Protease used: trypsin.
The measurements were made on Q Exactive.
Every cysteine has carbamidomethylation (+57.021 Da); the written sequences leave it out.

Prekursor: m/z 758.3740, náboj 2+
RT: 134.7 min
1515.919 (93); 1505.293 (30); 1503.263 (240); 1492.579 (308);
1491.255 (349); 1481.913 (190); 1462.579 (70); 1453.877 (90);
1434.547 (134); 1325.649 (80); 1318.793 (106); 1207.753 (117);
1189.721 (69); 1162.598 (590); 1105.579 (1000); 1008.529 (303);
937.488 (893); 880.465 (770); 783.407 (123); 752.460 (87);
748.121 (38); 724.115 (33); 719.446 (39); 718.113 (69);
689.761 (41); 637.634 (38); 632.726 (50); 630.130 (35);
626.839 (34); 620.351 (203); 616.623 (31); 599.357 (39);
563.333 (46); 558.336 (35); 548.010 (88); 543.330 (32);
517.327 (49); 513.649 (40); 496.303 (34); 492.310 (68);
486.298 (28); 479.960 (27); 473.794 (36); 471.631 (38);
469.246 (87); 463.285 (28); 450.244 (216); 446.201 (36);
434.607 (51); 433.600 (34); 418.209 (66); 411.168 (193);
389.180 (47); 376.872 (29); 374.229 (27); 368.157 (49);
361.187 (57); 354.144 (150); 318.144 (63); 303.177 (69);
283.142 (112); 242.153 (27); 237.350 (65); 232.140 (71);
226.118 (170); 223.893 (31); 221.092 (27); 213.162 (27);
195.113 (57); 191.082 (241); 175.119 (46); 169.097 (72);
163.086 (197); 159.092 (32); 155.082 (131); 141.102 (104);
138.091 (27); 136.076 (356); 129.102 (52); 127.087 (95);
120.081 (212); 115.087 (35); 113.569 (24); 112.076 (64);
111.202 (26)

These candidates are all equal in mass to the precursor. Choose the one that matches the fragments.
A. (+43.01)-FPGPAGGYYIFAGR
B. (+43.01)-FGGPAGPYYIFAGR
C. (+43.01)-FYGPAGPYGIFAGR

C ((+43.01)-FYGPAGPYGIFAGR).

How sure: probable, 85%
Assignments:
y11 1105.579
y9 937.488
y8 880.465
y12 1162.598
imm(Y) 136.076
y10 1008.529
b1 191.082
y4 450.244
imm(F) 120.081
y6 620.351
a1 163.086
b3 411.168
internal GPA 226.118
b2 354.144
internal GP 155.082
y7 783.407
internal GPAG 283.142
internal PA-CO 141.102
internal GP-CO 127.087
y9^2+ 469.246
y13 1325.649
internal PA 169.097
y2 232.140
y3 303.177
internal YGP 318.144
internal YGPA 389.180
y1 175.119
y5 563.333
internal YG 221.092